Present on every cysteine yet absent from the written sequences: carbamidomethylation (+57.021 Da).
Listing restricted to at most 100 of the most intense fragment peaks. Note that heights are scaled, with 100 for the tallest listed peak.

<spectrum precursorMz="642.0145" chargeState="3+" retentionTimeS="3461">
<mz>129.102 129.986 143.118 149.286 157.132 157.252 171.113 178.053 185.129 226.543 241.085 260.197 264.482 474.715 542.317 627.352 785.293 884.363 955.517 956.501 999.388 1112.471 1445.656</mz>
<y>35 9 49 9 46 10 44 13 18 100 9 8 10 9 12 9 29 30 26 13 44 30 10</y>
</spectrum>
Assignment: AIEEEVGIKPGEVTPDLK (90%)
Molecular formula: C85H142N20O30; Calculated mass: 1923.0201 Da; Cleavages seen: 5 of 17; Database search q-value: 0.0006; Organism: Fervidobacterium gondwanense; Measured neutral mass: 1923.022 Da; Order not fixed by the main ion series: A1-I2, E3-V6, G7-I8, P10-D16, L17-K18
Fragment matches: y1-H2O 129.102, a2 157.132, b2 185.129, y2 260.197, y10^2+ 542.317, y12^2+ 627.352, y9 955.517

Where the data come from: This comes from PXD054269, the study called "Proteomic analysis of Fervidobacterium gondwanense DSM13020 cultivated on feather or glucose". Taxonomy: Fervidobacterium gondwanense DSM 13020. The sample: strain: DSM 13020; genome: CP126501. Proteins were subjected to digestion with trypsin. These spectra were measured on Orbitrap Exploris 480.